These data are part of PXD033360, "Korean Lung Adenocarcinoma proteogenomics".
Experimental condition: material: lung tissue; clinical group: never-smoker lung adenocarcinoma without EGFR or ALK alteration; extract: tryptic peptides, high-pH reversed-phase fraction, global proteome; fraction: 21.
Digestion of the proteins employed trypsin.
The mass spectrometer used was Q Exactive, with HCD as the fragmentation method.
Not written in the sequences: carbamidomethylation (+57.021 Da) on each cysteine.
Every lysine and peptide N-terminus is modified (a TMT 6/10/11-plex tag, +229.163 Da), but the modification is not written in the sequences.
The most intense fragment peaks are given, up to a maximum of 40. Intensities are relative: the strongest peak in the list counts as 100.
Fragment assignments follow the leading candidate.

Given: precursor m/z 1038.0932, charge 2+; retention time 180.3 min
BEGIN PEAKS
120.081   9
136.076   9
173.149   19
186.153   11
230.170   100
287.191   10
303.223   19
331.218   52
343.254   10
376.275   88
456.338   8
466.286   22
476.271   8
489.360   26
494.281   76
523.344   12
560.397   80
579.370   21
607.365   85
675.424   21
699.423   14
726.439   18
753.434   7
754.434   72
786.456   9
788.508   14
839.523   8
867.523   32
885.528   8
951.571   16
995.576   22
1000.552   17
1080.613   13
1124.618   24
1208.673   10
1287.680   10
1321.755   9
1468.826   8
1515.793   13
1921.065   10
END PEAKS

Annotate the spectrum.
230.170 is intact tag | 376.275 is y1 | 607.365 is b3 | 560.397 is y3 | 494.281 is b2 | 754.434 is b4 | 331.218 is b1 | 867.523 is b5 | 489.360 is y2 | 1124.618 is b7 | 995.576 is b6 | 466.286 is a2 | 579.370 is a3 | 675.424 is y4 | 303.223 is a1 | 726.439 is a4 | 951.571 is y6 | 788.508 is y5 | 1515.793 is b10 | 1080.613 is y7 | 1208.673 is y8 | 1287.680 is b8 | 1321.755 is y9 | 136.076 is imm Y | 120.081 is imm F | 476.271 is b2-18 | 1468.826 is y10 | 839.523 is a5

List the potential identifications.
TYLFLQEYLDAIK
Posterior probability: 99%

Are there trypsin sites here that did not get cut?
It has none.

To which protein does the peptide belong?
Serpin B3 (SERPINB3, P29508), residues 112 to 124.

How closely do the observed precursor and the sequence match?
Theoretical m/z = 1038.0951, thus error = -1.8 ppm.